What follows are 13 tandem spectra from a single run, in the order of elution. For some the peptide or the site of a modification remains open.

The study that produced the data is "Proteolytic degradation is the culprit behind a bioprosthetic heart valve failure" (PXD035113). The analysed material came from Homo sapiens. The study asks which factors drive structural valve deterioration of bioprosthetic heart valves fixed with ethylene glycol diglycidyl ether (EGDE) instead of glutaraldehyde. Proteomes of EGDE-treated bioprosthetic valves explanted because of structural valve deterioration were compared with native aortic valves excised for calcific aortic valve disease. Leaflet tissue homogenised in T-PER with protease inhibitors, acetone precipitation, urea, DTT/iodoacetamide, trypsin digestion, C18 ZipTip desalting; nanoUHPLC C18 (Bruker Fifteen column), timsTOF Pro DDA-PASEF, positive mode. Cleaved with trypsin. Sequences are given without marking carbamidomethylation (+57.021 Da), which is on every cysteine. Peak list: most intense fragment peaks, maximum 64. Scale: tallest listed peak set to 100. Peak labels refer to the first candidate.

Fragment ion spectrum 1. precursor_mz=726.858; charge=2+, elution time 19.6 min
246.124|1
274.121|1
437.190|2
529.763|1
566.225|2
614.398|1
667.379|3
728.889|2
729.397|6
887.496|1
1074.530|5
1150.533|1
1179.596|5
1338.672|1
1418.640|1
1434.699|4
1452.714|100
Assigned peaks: none
Possible identities: not identified

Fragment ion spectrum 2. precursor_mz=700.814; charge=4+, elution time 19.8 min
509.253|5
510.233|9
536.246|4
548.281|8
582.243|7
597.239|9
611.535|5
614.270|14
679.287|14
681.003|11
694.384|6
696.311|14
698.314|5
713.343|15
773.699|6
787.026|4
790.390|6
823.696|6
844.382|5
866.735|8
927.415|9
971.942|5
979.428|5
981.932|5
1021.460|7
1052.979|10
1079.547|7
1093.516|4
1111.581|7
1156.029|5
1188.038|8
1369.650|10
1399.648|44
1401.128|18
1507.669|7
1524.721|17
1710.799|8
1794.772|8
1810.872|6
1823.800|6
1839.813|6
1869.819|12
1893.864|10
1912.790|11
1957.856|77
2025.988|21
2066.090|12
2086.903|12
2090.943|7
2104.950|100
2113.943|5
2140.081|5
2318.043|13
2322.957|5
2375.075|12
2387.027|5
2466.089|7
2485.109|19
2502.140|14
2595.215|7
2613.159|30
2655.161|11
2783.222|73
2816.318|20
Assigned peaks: 790.39 (y6), 1111.58 (y9), 1524.72 (y12), 1710.80 (y14), 1957.86 (y16), 979.43 (y16(2+)), 2104.95 (y17), 1052.98 (y17(2+)), 2318.04 (y19), 2375.08 (y20), 1188.04 (y20(2+)), 597.24 (b5), 696.31 (b6), 1507.67 (y12-17), 927.42 (y15-17(2+)), 1893.86 (y16-64), 2086.90 (y17-18), 1093.52 (y18-18(2+)), 2485.11 (y21-18), 679.29 (b6-17)
Possible identities: {"WQ[-17.0265]QGNVFSCSVM[+15.9949]HEALHNHYTQK": "15%", "WQQ[-17.0265]GNVFSCSVM[+15.9949]HEALHNHYTQK": "15%"}
Same sequence; the site is what is uncertain.

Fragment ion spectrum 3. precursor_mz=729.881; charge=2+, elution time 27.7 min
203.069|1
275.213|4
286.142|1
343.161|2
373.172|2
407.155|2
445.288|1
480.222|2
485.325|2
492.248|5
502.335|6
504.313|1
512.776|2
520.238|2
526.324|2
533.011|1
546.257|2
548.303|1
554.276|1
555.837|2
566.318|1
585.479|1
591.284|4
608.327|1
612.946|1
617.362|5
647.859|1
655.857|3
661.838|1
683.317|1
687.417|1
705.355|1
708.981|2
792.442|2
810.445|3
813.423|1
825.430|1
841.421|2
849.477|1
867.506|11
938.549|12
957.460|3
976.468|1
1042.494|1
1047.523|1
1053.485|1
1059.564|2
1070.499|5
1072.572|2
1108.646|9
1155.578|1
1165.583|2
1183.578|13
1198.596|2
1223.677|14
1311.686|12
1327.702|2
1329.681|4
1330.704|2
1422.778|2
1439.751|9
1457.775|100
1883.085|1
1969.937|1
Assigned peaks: 445.29 (y4), 687.42 (y6), 1072.57 (y10), 286.14 (b3)
Possible identities: {"VADTANEALEAAKR": "50%"}

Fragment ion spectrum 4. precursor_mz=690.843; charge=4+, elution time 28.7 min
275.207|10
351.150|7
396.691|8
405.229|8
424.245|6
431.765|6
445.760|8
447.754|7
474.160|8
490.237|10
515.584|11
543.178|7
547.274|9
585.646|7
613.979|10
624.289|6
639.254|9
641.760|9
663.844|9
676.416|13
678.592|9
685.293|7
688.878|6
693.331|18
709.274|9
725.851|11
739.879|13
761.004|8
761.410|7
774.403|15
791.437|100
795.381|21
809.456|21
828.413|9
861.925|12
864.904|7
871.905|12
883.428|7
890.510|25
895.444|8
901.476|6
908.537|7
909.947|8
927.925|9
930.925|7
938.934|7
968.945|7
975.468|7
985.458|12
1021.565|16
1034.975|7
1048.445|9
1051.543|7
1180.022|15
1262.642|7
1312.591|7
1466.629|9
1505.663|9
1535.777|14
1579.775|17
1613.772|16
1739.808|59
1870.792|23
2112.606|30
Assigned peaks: 275.21 (y2), 447.75 (y7(2+)), 739.88 (y12(2+)), 1579.78 (y13), 1739.81 (y14), 624.29 (y15(3+)), 985.46 (y16(2+)), 676.42 (b6), 791.44 (b7), 890.51 (b8), 445.76 (b8(2+)), 1021.57 (b9), 774.40 (b7-17)
Possible identities: {"LVRPE[-18.0106]VDVMCTAFHDNEETFLKK": "35%"}

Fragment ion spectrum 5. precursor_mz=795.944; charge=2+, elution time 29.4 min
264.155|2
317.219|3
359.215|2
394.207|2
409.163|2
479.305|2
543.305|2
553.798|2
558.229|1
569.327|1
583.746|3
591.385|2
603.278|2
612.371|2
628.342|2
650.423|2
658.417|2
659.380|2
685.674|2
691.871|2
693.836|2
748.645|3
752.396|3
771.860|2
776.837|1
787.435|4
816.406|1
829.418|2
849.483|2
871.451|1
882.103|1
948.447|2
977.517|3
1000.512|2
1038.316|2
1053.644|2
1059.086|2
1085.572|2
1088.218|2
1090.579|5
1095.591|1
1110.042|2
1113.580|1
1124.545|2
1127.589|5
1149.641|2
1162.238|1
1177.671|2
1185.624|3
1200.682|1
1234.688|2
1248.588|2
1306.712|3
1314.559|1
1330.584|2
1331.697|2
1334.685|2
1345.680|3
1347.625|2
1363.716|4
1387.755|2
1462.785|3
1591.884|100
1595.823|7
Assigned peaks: none
Possible identities: no reliable match

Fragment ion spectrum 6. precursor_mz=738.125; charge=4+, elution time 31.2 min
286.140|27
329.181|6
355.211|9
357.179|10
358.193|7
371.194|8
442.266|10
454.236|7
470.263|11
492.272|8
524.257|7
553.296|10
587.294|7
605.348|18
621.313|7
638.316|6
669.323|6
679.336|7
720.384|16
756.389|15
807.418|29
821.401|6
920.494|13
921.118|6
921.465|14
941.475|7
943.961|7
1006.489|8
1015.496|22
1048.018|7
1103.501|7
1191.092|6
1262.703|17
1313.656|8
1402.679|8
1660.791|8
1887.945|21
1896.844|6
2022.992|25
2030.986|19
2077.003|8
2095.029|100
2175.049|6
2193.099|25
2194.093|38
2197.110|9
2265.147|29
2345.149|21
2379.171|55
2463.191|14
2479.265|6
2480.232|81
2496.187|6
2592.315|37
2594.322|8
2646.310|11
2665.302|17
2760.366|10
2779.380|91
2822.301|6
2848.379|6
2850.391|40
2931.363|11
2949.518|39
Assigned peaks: none
Possible identities: unknown

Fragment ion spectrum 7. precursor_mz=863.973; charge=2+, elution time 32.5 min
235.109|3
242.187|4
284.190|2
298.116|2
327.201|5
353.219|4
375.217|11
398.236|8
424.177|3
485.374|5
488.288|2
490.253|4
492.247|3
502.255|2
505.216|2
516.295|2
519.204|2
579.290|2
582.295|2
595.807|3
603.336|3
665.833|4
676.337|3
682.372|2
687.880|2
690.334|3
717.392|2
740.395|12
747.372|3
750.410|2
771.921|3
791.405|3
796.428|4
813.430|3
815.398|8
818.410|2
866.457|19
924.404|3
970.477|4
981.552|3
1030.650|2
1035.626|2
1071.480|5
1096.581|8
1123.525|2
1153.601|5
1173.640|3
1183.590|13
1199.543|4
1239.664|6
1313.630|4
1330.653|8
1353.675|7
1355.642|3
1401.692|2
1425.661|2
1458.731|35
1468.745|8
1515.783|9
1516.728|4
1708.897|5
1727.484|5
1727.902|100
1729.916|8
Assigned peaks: 375.22 (y3), 490.25 (y4), 603.34 (y5), 740.40 (y6), 242.19 (y2-18)
Possible identities: {"VLTSLGDATKHLDDLK with an M+1 precursor": "55%"}

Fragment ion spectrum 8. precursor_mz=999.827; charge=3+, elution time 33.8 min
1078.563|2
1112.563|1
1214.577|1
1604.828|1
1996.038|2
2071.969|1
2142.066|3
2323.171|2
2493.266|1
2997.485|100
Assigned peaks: 1078.56 (y10), 1604.83 (y15), 2142.07 (y20), 1112.56 (y21-17(2+)), 2997.49 (p)
Possible identities: {"VADALTN[+0.9840]AVAHVDDMPNALSALSDLHAHK": "35%", "VADALTNAVAHVDDMPN[+0.9840]ALSALSDLHAHK": "5%"}
Same sequence; the site is what is uncertain.

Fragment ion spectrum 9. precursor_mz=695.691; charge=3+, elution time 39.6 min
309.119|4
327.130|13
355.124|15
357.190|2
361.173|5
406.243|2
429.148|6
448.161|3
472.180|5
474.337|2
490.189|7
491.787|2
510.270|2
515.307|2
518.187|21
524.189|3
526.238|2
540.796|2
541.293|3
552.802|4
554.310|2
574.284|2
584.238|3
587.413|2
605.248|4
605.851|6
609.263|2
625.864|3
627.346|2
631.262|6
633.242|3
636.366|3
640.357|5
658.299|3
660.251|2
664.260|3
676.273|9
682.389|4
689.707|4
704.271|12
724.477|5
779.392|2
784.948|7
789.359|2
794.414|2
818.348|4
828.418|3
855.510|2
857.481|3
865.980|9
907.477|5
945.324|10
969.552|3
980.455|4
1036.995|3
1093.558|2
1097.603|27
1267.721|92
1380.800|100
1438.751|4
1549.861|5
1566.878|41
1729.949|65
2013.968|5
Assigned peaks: none
Possible identities: no confident match

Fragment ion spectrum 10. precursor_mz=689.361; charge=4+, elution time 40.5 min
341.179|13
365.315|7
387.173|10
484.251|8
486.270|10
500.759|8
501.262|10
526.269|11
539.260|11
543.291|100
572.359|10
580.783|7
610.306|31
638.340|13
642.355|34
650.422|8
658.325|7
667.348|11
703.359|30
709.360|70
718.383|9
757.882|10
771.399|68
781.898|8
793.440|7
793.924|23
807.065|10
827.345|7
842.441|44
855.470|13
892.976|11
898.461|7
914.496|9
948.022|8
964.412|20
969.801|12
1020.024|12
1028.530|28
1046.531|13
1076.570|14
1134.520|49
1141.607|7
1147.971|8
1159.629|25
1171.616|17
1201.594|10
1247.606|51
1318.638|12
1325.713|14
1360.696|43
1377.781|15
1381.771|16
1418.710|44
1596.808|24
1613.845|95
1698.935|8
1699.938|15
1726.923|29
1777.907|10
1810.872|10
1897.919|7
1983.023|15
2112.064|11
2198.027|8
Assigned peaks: 486.27 (y4), 543.29 (y5), 642.36 (y6), 771.40 (y7), 842.44 (y8), 1028.53 (y9), 1141.61 (y10), 827.35 (b7), 964.41 (b8), 539.26 (b9(2+)), 1134.52 (b10), 1247.61 (b11), 1360.70 (b12), 709.36 (b13(2+)), 757.88 (b14(2+)), 1613.85 (b15), 1726.92 (b16), 638.34 (b17(3+)), 526.27 (y5-17), 1596.81 (b15-17), 1698.94 (a16), 1699.94 (a16 M+1)
Possible identities: {"ERGPEEEHLGILGPVIWAEVGDT[-18.0106]IR": "50%", "ERGPEEEHLGILGPVIWAEVGD[-18.0106]TIR": "35%"}
Same sequence; the site is what is uncertain.

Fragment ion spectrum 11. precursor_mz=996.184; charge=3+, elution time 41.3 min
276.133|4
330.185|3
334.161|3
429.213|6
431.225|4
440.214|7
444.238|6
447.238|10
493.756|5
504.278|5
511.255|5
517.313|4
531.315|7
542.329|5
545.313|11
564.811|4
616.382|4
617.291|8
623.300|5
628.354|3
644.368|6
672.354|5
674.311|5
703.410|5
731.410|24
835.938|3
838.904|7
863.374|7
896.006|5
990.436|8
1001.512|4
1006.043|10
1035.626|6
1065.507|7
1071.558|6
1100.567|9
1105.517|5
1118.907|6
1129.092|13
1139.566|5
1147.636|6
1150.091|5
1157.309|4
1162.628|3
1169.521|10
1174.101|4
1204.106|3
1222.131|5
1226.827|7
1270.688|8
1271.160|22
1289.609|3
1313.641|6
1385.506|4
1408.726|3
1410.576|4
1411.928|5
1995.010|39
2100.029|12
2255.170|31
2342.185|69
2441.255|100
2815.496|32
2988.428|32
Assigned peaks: 564.81 (y9(2+)), 835.94 (y14(2+)), 1006.04 (y17(2+)), 1071.56 (y18(2+)), 1271.16 (y23(2+)), 1408.73 (y25(2+)), 545.31 (b5), 644.37 (b6), 731.41 (b7), 429.21 (b4-17), 2255.17 (b21-17)
Possible identities: {"GLFQVVSGGMVLQLQQ[+0.9840]GDQVWVEKDPK": "30%", "GLFQVVSGGMVLQLQ[+0.9840]QGDQVWVEKDPK": "30%", "GLFQVVSGGMVLQ[+0.9840]LQQGDQVWVEKDPK": "10%"}
Same sequence; the site is what is uncertain.

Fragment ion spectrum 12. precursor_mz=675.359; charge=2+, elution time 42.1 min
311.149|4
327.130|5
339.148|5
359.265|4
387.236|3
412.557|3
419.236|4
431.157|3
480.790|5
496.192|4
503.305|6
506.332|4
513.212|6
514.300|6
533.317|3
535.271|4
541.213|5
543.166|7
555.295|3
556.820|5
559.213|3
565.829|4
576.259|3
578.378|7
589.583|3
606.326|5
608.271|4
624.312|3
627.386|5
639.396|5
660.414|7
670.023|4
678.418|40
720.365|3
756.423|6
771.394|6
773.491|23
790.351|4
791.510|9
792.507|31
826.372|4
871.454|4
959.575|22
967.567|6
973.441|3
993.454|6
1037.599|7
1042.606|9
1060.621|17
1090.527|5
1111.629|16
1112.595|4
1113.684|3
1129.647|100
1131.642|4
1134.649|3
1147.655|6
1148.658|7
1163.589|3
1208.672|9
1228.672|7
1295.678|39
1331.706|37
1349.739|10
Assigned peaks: none
Possible identities: no confident match

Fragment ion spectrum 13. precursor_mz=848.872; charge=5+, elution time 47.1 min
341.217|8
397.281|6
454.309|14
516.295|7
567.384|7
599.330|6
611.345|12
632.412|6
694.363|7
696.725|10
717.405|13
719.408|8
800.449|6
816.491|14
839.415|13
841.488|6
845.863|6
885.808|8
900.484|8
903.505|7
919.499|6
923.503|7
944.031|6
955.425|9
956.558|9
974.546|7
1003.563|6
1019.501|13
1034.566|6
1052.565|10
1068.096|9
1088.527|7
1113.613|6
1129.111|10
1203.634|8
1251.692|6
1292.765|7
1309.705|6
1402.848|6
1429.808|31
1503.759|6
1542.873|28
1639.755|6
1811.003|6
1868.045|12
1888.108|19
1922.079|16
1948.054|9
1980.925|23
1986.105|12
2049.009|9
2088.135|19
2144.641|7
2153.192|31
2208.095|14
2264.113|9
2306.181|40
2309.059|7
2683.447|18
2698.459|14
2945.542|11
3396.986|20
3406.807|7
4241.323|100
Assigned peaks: 717.41 (y7), 816.49 (y8), 903.51 (y9), 974.55 (y10), 2153.19 (y21), 2698.46 (y26), 1309.71 (y37(3+)), 611.35 (b11(2+)), 1292.77 (b12), 1429.81 (b13), 1542.87 (b14), 2088.14 (b19), 696.73 (b19(3+)), 956.56 (y10-18), 1868.05 (y18-18), 1068.10 (y21-18(2+)), 3406.81 (b32-18)
Possible identities: {"LLSHCLLVTLAAHLPAEFTPAVHASLDKFLASVSTVLT[-18.0106]SK": "10%", "LLSHCLLVTLAAHLPAEFTPAVHASLDKFLASVST[-18.0106]VLTSK": "10%", "LLSHCLLVTLAAHLPAEFTPAVHASLDKFLASVSTVLTS[-18.0106]K": "10%", "LLSHCLLVTLAAHLPAEFTPAVHASLDKFLASVS[-18.0106]TVLTSK": "5%"}
Same sequence; the site is what is uncertain.